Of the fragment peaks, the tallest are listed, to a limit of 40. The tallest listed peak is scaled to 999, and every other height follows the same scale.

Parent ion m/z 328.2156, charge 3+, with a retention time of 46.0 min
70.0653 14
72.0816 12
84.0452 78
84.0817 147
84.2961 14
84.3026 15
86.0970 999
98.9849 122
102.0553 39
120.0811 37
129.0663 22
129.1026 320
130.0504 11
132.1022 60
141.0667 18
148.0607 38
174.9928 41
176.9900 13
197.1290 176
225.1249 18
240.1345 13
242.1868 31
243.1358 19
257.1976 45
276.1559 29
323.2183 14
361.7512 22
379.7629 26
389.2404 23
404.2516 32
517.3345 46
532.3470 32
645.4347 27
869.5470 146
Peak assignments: 132.1022 -> y1+ | 389.2404 -> y3+ | 517.3345 -> y4+ | 645.4347 -> y5+ | 323.2183 -> y5++ | 379.7629 -> y6++ | 225.1249 -> b2+ | 361.7512 -> b6++ | 243.1358 -> y2-H2O+ | 84.0452 -> a1+ | 197.1290 -> a2+ | 242.1868 -> int. LK | 257.1976 -> int. KK | 84.0817 -> Imm-K-NH3 | 86.0970 -> Imm-L/I | 102.0553 -> Imm-E
Likeliest peptide: (pyro)-QLLKKKEL
Confidence: almost certain, 99%
Calculated monoisotopic mass: 981.6223 Da; Cleavages seen: 6 of 7; Species: Homo sapiens; Precursor neutral mass: 981.625 Da

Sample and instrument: Organism: Homo sapiens. Sample details: extract: MHC class I immunoprecipitated peptides. Digestion enzyme: none used. Which instrument? orbitrap.